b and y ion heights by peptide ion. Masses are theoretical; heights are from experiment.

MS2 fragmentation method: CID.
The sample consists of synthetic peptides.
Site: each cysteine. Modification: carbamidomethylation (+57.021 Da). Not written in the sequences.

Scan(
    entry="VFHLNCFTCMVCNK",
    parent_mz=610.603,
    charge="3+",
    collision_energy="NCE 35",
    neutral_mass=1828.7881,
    mz_values=[247.144, 249.147, 260.631, 261.156, 306.169, 326.151, 384.203, 386.184, 406.167, 421.186, 456.690, 459.718, 497.287, 510.242, 520.255, 530.225, 590.257, 651.295, 655.778, 667.261, 705.312, 723.803, 771.361, 785.327, 792.333, 811.326, 842.349, 865.867, 912.374, 918.429, 1019.477, 1059.442, 1179.507, 1409.616],
    intensity_values=[4.2, 6.9, 8.3, 12.5, 2.8, 5.6, 6.9, 8.3, 45.8, 73.6, 23.6, 44.4, 31.9, 83.3, 80.6, 8.3, 63.9, 72.2, 40.3, 5.6, 69.4, 2.8, 29.2, 26.4, 6.9, 100.0, 61.1, 4.2, 52.8, 18.1, 23.6, 1.4, 5.6, 1.4],
    annotation=["b2", "b4(2+)", "y4(2+)", "y2", "b5(2+)", "y5(2+)", "b3", "b6(2+)", "y6(2+)", "y3", "y7(2+)", "b7(2+)", "b4", "b8(2+)", "y4", "y8(2+)", "b9(2+)", "y5", "b10(2+)", "y10(2+)", "b11(2+)", "y11(2+)", "b6", "b12(2+)", "y12(2+)", "y6", "b13(2+)", "y13(2+)", "y7", "b7", "b8", "y8", "b9", "b11"]
)

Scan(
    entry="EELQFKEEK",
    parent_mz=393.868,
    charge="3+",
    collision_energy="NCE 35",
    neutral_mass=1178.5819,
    mz_values=[267.150, 276.155, 340.684, 405.198, 461.256],
    intensity_values=[3.0, 3.0, 100.0, 43.0, 27.0],
    annotation=["y4(2+)", "y2", "y5(2+)", "y3", "y7(2+)"]
)

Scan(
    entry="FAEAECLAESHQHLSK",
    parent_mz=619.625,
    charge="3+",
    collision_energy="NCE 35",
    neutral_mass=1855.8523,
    mz_values=[219.113, 348.155, 419.193, 483.244, 484.288, 518.762, 548.235, 575.304, 655.320, 719.841, 755.359, 812.365, 819.881, 821.350, 855.881],
    intensity_values=[8.0, 3.0, 2.0, 1.0, 1.0, 3.0, 1.0, 1.0, 5.0, 8.0, 34.0, 4.0, 100.0, 22.0, 21.0],
    annotation=["b2", "b3", "b4", "y8(2+)", "y4", "y9(2+)", "b5", "y10(2+)", "y11(2+)", "y12(2+)", "y13(2+)", "b14(2+)", "y14(2+)", "b7", "b15(2+)"]
)

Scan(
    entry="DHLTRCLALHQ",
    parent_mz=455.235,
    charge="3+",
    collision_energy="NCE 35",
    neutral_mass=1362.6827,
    mz_values=[147.076, 234.632, 253.093, 284.135, 312.167, 366.177, 392.182, 397.219, 449.240, 468.257, 484.243, 499.764, 540.785, 556.306, 581.341, 609.314, 1080.562],
    intensity_values=[10.0, 3.0, 20.0, 3.0, 2.0, 7.0, 3.0, 5.0, 100.0, 2.0, 9.0, 20.0, 4.0, 62.0, 2.0, 26.0, 9.0],
    annotation=["y1", "y4(2+)", "b2", "y2", "b5(2+)", "b3", "b6(2+)", "y3", "y7(2+)", "y4", "b8(2+)", "y8(2+)", "b9(2+)", "y9(2+)", "y5", "b10(2+)", "b9"]
)

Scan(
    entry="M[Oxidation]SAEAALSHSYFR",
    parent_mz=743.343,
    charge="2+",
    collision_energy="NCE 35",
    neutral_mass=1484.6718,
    mz_values=[235.075, 306.112, 322.187, 398.690, 435.154, 485.251, 490.751, 506.192, 526.270, 572.283, 577.229, 590.791, 626.309, 656.287, 669.826, 690.313, 709.342, 777.345, 796.374, 909.458, 914.404, 980.495, 1001.436, 1051.532, 1164.499, 1180.575, 1251.612, 1311.567, 1338.644],
    intensity_values=[6.0, 8.0, 5.0, 2.0, 7.0, 14.0, 2.0, 6.0, 8.0, 34.0, 10.0, 6.0, 27.0, 1.0, 6.0, 12.0, 43.0, 5.0, 100.0, 61.0, 9.0, 61.0, 8.0, 53.0, 4.0, 26.0, 9.0, 8.0, 3.0],
    annotation=["b2", "b3", "y2", "y6(2+)", "b4", "y3", "y8(2+)", "b5", "y9(2+)", "y4", "b6", "y10(2+)", "y11(2+)", "b12(2+)", "y12(2+)", "b7", "y5", "b8", "y6", "y7", "b9", "y8", "b10", "y9", "b11", "y10", "y11", "b12", "y12"]
)

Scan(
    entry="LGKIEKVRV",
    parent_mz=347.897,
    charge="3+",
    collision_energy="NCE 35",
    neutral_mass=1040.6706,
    mz_values=[171.113, 251.179, 274.187, 335.218, 372.242, 373.256, 436.290, 464.801, 501.351, 541.334, 630.393, 743.477],
    intensity_values=[1.0, 2.0, 2.0, 3.0, 2.0, 7.0, 6.0, 100.0, 2.0, 1.0, 1.0, 1.0],
    annotation=["b2", "y4(2+)", "y2", "b6(2+)", "y6(2+)", "y3", "y7(2+)", "y8(2+)", "y4", "b5", "y5", "y6"]
)

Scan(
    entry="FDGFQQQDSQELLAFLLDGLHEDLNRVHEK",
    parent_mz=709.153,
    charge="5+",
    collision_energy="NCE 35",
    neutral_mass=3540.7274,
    mz_values=[263.103, 320.124, 448.259, 467.193, 505.773, 521.262, 558.957, 570.294, 595.251, 596.651, 638.823, 645.674, 669.353, 695.365, 723.310, 744.743, 781.390, 782.427, 787.757, 830.443, 837.932, 851.368, 859.454, 894.474, 895.511, 897.796, 940.482, 966.395, 968.008, 983.168, 1003.526, 1053.427, 1060.068, 1181.486, 1310.528],
    intensity_values=[2.0, 2.0, 3.0, 5.0, 1.0, 6.0, 15.0, 3.0, 12.0, 12.0, 6.0, 20.0, 100.0, 7.0, 10.0, 38.0, 15.0, 8.0, 37.0, 16.0, 19.0, 6.0, 19.0, 11.0, 6.0, 40.0, 4.0, 6.0, 13.0, 2.0, 7.0, 1.0, 1.0, 2.0, 4.0],
    annotation=["b2", "b3", "y7(2+)", "b4", "y8(2+)", "y13(3+)", "y14(3+)", "y9(2+)", "b5", "y15(3+)", "y10(2+)", "y16(3+)", "y17(3+)", "y11(2+)", "b6", "y19(3+)", "y13(2+)", "y6", "y20(3+)", "y21(3+)", "y14(2+)", "b7", "y22(3+)", "y15(2+)", "y7", "y23(3+)", "y24(3+)", "b8", "y16(2+)", "y25(3+)", "y17(2+)", "b9", "y18(2+)", "b10", "b11"]
)

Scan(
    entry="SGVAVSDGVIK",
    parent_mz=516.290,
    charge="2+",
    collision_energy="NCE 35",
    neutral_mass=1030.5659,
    mz_values=[244.129, 260.197, 315.166, 359.265, 394.729, 414.235, 416.287, 444.263, 472.774, 501.267, 531.314, 616.294, 618.346, 673.315, 717.414, 772.384, 788.451, 885.468, 887.520],
    intensity_values=[34.0, 8.0, 33.0, 3.0, 2.0, 51.0, 5.0, 26.0, 3.0, 14.0, 13.0, 4.0, 100.0, 2.0, 62.0, 8.0, 88.0, 10.0, 2.0],
    annotation=["b3", "y2", "b4", "y3", "y8(2+)", "b5", "y4", "y9(2+)", "y10(2+)", "b6", "y5", "b7", "y6", "b8", "y7", "b9", "y8", "b10", "y9"]
)

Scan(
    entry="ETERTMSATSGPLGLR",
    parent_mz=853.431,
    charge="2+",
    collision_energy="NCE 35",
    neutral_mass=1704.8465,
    mz_values=[345.224, 516.241, 555.361, 595.814, 612.383, 617.289, 673.864, 699.415, 738.385, 748.329, 766.375, 788.909, 800.462, 835.361, 871.500, 906.399, 958.532, 1007.446, 1089.572, 1094.478, 1151.500, 1190.620, 1361.637, 1418.658, 1531.742],
    intensity_values=[3.1, 6.2, 6.2, 3.1, 12.5, 6.2, 68.8, 12.5, 9.4, 6.2, 9.4, 100.0, 25.0, 84.4, 15.6, 6.2, 25.0, 3.1, 18.8, 6.2, 12.5, 25.0, 6.2, 3.1, 9.4],
    annotation=["y3", "b4", "y5", "y12(2+)", "y6", "b5", "y13(2+)", "y7", "y14(2+)", "b6", "b15(2+)", "y15(2+)", "y8", "b7", "y9", "b8", "y10", "b9", "y11", "b10", "b11", "y12", "b13", "b14", "b15"]
)

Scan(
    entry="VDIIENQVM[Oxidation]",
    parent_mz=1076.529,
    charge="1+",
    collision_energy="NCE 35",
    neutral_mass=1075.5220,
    mz_values=[328.187, 393.180, 441.271, 507.223, 570.313, 636.266, 684.356, 749.350, 812.415, 862.434, 911.483, 977.461],
    intensity_values=[1.0, 5.0, 4.0, 23.0, 8.0, 17.0, 11.0, 15.0, 57.0, 5.0, 100.0, 2.0],
    annotation=["b3", "y3", "b4", "y4", "b5", "y5", "b6", "y6", "b7", "y7", "b8", "y8"]
)